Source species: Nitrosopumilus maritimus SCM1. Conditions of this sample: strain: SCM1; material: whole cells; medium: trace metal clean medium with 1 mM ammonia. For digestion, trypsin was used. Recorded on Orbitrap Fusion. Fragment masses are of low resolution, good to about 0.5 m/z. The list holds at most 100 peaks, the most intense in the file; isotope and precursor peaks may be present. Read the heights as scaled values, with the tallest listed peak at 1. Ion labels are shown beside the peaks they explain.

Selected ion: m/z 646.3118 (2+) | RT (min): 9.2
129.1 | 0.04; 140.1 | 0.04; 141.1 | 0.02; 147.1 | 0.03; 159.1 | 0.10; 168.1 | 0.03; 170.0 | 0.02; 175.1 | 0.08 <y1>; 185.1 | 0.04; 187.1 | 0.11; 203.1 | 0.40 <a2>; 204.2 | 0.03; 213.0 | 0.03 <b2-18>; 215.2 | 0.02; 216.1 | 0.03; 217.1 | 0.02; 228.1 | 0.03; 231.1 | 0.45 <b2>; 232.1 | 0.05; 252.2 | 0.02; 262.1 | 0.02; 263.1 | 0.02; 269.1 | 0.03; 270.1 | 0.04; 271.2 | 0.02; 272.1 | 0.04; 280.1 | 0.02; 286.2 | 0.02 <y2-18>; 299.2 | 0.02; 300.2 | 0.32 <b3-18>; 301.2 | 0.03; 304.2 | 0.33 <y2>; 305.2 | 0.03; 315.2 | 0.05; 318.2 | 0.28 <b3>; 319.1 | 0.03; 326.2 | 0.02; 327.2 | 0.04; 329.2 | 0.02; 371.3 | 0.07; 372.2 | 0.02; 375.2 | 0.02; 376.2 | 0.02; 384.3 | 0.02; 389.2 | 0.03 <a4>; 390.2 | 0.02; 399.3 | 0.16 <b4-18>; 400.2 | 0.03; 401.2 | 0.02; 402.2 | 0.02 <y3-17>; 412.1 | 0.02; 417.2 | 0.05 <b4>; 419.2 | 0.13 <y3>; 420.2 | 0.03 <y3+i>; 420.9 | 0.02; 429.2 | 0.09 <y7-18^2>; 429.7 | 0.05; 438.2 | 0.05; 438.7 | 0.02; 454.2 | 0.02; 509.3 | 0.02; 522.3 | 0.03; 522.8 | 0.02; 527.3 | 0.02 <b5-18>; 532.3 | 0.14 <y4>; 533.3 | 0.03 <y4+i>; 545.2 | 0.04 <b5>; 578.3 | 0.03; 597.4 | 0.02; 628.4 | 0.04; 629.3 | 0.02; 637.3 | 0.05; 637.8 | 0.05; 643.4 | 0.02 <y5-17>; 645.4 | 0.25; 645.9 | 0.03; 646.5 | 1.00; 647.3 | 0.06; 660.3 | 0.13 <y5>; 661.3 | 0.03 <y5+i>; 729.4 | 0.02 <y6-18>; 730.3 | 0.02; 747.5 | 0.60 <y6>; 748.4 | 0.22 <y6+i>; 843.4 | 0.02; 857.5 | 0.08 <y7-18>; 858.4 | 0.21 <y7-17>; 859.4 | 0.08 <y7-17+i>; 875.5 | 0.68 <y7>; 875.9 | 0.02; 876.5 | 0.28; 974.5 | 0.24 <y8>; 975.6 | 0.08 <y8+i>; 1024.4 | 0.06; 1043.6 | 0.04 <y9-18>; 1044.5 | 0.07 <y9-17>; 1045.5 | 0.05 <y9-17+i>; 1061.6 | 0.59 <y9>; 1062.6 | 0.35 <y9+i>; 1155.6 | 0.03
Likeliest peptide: TESVQSQLDER
Assignment confidence: 99%
PTMs: none
Error: +3.0 ppm
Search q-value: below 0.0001
Source protein: Myo-inositol-1-phosphate synthase (Nmar_0649, A9A3B6)
Location: 249-259
Taxon: Nitrosopumilus maritimus
Precursor neutral mass: 1290.609 Da
Residues the ladder does not order: T1-E2